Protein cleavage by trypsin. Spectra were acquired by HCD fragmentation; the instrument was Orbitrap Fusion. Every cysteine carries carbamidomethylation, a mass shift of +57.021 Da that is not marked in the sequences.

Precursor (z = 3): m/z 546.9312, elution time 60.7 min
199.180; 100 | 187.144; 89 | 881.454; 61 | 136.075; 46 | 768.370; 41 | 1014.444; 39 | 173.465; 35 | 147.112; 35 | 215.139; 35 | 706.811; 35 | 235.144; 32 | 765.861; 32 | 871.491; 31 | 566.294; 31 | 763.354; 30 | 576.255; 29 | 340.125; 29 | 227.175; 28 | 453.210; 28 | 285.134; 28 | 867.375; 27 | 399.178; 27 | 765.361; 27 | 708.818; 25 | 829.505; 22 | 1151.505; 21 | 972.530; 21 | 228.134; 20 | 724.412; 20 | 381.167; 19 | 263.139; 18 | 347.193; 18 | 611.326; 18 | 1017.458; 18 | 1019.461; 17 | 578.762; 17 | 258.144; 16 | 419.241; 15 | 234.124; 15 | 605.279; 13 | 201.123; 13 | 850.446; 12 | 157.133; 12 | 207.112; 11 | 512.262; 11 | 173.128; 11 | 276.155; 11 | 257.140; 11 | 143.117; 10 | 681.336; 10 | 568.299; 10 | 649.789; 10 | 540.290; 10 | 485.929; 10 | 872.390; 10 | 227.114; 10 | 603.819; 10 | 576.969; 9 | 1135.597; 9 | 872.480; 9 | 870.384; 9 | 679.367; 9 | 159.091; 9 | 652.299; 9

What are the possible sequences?
ILNFHFFDEEAEK
P(correct): 99%
Also possible: none in contention

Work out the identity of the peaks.
y(1) at 147.112 | a(2) at 199.180 | b(2) at 227.175 | y(2)-H2O at 258.144 | y(2) at 276.155 | y(3) at 347.193 | int. NFH at 399.178 | int. LNFH at 512.262 | y(9)++ at 576.255 | y(5) at 605.279 | y(10)++ at 649.789 | y(11)++ at 706.811 | y(12)++ at 763.354 | y(7) at 867.375 | y(8) at 1014.444 | y(9) at 1151.505